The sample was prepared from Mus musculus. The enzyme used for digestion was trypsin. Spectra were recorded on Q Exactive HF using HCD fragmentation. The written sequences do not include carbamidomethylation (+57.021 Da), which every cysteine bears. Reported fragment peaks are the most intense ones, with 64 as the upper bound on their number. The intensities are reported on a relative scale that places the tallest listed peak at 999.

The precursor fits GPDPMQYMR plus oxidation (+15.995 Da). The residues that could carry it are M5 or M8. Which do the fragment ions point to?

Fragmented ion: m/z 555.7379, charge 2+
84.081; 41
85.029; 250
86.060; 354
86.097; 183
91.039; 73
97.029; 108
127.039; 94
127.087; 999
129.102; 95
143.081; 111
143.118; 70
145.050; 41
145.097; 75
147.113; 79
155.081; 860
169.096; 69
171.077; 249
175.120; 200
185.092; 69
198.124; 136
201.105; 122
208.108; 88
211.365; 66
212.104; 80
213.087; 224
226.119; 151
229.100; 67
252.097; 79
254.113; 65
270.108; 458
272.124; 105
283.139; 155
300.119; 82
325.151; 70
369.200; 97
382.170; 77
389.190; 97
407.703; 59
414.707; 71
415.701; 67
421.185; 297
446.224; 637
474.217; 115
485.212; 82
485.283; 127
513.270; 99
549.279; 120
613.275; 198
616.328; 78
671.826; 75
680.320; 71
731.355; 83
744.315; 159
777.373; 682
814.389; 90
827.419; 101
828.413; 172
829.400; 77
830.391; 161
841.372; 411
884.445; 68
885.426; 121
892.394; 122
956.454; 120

With the modification at M8, the peptide reads GPDPMQYM(ox)R. The ions y3 at 485.212 and y4 at 613.275 fit M8 and not M5.

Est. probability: 0.99
What each peak is: {"y1 +R": 175.120, "y3 +YM(ox)": 485.212, "y4 +Q": 613.275, "y5 +M": 744.315, "y6 +P": 841.372, "y6++": 421.185, "b2 +GP": 155.081, "b3 +D": 270.108, "y4-CH4SO": 549.279, "y5-CH4SO": 680.320, "y6-CH4SO": 777.373, "y6-CH4SO++": 389.190, "y7-CH4SO": 892.394, "b3-H2O": 252.097, "a2": 127.087}